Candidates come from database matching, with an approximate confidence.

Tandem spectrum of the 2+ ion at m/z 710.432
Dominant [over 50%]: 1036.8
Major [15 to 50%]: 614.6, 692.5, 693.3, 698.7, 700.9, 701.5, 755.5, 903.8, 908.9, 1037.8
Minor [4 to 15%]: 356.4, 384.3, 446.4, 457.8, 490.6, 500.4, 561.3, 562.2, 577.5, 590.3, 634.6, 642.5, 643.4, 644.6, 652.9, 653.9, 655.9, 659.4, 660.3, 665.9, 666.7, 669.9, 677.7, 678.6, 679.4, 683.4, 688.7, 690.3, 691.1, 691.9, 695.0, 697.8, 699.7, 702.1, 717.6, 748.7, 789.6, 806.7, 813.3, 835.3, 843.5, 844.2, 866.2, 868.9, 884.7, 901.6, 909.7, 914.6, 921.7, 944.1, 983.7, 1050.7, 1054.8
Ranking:
- VANVPLVLGIEAPK | about even
Fragment ions: 614.6 y6 | 1036.8 y10 | 384.3 b4 | 806.7 b8 | 921.7 y9-H2O | 577.5 b6-NH3 | 789.6 b8-NH3 | 356.4 a4 | 701.5 p-H2O^2 | 1037.8 y10 13C

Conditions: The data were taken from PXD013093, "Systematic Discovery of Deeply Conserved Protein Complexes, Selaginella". Sample origin: Selaginella moellendorffii. Sample details: run type: fraction series; material: green tissue; extract: native protein extract, size exclusion chromatography; fraction: SEC fraction 03. For digestion, trypsin was used. Acquisition was done on Orbitrap Fusion Lumos. Expect fragment mass errors of up to 0.5 m/z.